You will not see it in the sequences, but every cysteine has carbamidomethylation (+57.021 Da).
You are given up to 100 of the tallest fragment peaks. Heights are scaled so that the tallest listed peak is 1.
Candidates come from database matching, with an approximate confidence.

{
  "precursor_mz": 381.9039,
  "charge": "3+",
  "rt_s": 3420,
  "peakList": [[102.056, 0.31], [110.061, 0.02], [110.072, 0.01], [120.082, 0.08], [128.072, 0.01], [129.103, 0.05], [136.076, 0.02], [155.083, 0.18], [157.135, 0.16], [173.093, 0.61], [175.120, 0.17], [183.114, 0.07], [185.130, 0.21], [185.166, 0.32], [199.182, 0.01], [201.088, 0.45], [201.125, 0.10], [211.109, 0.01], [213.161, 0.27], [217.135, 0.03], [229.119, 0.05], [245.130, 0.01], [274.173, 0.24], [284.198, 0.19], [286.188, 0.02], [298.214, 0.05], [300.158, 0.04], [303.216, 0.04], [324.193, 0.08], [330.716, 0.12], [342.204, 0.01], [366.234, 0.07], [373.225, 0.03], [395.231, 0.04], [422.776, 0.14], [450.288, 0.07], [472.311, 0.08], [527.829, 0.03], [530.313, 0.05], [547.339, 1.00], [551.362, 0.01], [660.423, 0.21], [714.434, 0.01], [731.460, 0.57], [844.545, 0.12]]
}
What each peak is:
- E immonium, 102.056
- F immonium, 120.082
- int(LA-CO), 157.135
- a2, 173.093
- y1, 175.120
- int(LA), 185.130
- int(VL-CO), 185.166
- b2, 201.088
- int(EV-CO), 201.125
- int(EV-H2O), 211.109
- int(VL), 213.161
- y3-NH3²⁺, 217.135
- int(EV), 229.119
- int(PF), 245.130
- y4²⁺, 274.173
- int(VLA), 284.198
- y2-NH3, 286.188
- int(LAL), 298.214
- b3, 300.158
- y2, 303.216
- int(EVL-H2O), 324.193
- y5²⁺, 330.716
- int(EVL), 342.204
- y6²⁺, 366.234
- int(PFK), 373.225
- b4-H2O, 395.231
- y7²⁺, 422.776
- y3, 450.288
- y8²⁺, 472.311
- y9-H2O²⁺, 527.829
- y4-NH3, 530.313
- y4, 547.339
- y5, 660.423
- y6-NH3, 714.434
- y6, 731.460
- y7, 844.545
Matches:
1. AEVLALPFKR 0.99
Modified residues: none; Monoisotopic mass: 1142.6812 Da; Error: +7.6 ppm; Intensity explained: 94%; Cleavages seen: 8 of 9; Protein's organism: Homo sapiens

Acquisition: Material from Homo sapiens was analysed. Experimental condition: extract: whole proteome; method: triplex SILAC (light/medium/heavy), basic reversed-phase fractionation, Q Exactive; silac mix: light DMSO, medium lenalidomide 1 uM, heavy lenalidomide 10 uM; fraction: 16. Peptides were produced with trypsin as the protease. Fragmentation method: HCD.